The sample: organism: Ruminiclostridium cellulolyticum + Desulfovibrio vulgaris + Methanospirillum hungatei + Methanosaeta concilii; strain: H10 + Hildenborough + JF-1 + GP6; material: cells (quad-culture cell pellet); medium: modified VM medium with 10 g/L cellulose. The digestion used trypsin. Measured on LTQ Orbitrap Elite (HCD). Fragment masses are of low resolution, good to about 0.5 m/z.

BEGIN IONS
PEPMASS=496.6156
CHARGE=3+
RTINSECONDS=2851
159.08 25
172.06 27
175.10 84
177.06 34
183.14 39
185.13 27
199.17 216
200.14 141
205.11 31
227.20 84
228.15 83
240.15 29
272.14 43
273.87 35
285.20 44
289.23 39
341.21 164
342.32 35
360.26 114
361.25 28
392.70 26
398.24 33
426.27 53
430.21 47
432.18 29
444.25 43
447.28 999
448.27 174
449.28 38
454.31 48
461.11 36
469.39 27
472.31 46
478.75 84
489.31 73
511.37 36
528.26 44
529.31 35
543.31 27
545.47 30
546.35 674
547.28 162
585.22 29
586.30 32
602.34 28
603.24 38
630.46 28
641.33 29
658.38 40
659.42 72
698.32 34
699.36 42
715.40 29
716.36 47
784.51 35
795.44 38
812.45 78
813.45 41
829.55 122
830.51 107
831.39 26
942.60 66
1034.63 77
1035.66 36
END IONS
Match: LINIGFGNIVSANR (prob. 99%)
Mods: none
Theoretical neutral mass: 1486.8256 Da
Precursor error: -0.4 ppm
Intensity explained: 66%
Backbone bonds with an ion: 12 of 13
Taxon: Ruminiclostridium cellulolyticum
Observed mass: 1486.825 Da
Order not fixed by the main ion series: none
Annotated peaks:
y1	175.10
a2	199.17
b2	227.20
y2-NH3	272.14
y2	289.23
b3	341.21
y3	360.26
y3 M+1	361.25
y4-NH3	430.21
y4	447.28
y4 M+1	448.27
b4	454.31
y9^2	489.31
b5	511.37
y5	546.35
y5 M+1	547.28
b6	658.38
y6	659.42
b7	715.40
b8	829.55
b9	942.60
y10	1034.63
y10 M+1	1035.66